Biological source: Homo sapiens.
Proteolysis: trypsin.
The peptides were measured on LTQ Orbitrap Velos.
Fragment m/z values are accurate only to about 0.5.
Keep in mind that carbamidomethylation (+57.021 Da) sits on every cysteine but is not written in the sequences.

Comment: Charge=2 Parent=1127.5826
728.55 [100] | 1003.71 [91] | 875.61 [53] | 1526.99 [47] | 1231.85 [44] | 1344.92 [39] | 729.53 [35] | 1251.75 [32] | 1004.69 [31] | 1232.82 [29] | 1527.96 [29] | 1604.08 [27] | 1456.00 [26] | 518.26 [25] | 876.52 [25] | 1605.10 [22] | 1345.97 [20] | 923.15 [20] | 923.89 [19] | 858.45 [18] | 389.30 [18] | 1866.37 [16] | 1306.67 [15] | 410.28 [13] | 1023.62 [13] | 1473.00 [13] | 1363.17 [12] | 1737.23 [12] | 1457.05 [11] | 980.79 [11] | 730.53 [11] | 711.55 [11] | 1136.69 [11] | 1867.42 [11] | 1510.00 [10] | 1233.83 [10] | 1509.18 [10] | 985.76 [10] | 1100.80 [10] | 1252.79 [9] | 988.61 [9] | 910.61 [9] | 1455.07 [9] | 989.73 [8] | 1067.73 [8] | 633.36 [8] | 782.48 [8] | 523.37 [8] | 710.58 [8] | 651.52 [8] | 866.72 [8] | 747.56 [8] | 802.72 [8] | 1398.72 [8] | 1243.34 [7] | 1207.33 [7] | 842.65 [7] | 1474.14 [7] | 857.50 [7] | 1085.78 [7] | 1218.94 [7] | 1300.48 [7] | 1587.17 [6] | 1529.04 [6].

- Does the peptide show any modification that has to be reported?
  None to report.

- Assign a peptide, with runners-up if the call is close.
  FFDLQMQLLDKFPIEGGQK (almost certain)

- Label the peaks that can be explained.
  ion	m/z
y4	389.30
b3	410.28
y5	518.26
b4	523.37
b5-H2O	633.36
b5	651.52
y7-H2O	710.58
y7-NH3	711.55
y7	728.55
y7+i	729.53
b6	782.48
y14²⁺	802.72
y15²⁺	866.72
y8	875.61
y8+i	876.52
b7	910.61
y16²⁺	923.15
y17²⁺	980.79
y9-H2O	985.76
y9	1003.71
y9+i	1004.69
b8	1023.62
y10-H2O	1100.80
b9	1136.69
y11	1231.85
y11+i	1232.82
b10	1251.75
b10+i	1252.79
y12	1344.92
y12+i	1345.97
y13-NH3	1456.00
y13-NH3+i	1457.05
y13	1473.00
y13+i	1474.14
b12	1526.99
b12+i	1527.96
y14	1604.08
y14+i	1605.10

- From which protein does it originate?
  SH3 and PX domain-containing protein 2A (SH3PXD2A, Q5TCZ1), residues 47 to 65.